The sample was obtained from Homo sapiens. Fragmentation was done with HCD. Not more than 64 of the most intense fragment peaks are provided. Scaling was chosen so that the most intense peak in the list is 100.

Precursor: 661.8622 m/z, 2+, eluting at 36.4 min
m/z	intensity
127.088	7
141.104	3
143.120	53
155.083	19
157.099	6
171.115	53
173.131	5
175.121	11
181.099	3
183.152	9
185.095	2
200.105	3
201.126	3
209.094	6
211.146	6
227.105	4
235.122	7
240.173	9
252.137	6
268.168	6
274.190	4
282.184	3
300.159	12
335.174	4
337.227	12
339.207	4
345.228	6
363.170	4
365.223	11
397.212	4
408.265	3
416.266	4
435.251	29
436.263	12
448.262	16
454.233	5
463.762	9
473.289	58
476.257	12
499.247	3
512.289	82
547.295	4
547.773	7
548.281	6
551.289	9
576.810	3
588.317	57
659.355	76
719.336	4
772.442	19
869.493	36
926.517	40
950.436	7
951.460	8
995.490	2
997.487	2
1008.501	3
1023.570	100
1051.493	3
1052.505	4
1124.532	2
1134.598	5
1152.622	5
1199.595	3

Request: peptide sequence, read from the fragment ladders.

The neutral mass of the precursor (m/z 661.8622, 2+) is 1321.710 Da.

y ladder (C-terminus first), start = water + proton (19.018):
y1 175.121: +156.103 = R
y2 274.190: +99.069 = V
y3 345.228: +71.038 = A
y4 416.266: +71.038 = A
y5 473.289: +57.023 = G
y6 588.317: +115.028 = D
y7 659.355: +71.038 = A
y8 772.442: +113.087 = L/I
y9 869.493: +97.051 = P
y10 926.517: +57.024 = G
y11 1023.570: +97.053 = P
y12 1152.622: +129.052 = E
What is left from the last y ion to MH+: 170.10 = a gap (could be A + V, or G + L/I, in either order)

Series: b; read from: N-terminus; start: a proton (1.007):
b2 171.115: +170.108 = a gap (could be A + V, or G + L/I, in either order)
b3 300.159: +129.044 = E
b4 397.212: +97.053 = P
b5 454.233: +57.021 = G
b6 551.289: +97.056 = P

These steps get as far as [170.108]EPGPLADGAAVR, leaving the gaps open. I and L are not distinguished.

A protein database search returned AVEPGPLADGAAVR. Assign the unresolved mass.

AV accounts for the 170.108 gap (calc. 170.106).
Total: 1321.699 Da calculated, 1321.710 Da from the precursor.

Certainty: almost certain
Annotation: {"127.088": "int. PG-CO", "143.120": "a2", "155.083": "int. PG", "171.115": "b2", "175.121": "y1", "183.152": "int. PL-CO", "200.105": "int. GAA", "209.094": "int. EP-H2O", "211.146": "int. PL", "227.105": "int. EP", "252.137": "int. PGP", "268.168": "int. GPL", "274.190": "y2", "282.184": "int. PLA", "300.159": "b3", "339.207": "int. GPLA", "345.228": "y3", "365.223": "int. PGPL", "397.212": "b4", "416.266": "y4", "435.251": "y9²⁺", "436.263": "int. PGPLA", "454.233": "b5", "463.762": "y10²⁺", "473.289": "y5", "512.289": "y11²⁺", "551.289": "b6", "576.810": "y12²⁺", "588.317": "y6", "659.355": "y7", "772.442": "y8", "869.493": "y9", "926.517": "y10", "1023.570": "y11", "1134.598": "y12-H2O", "1152.622": "y12"}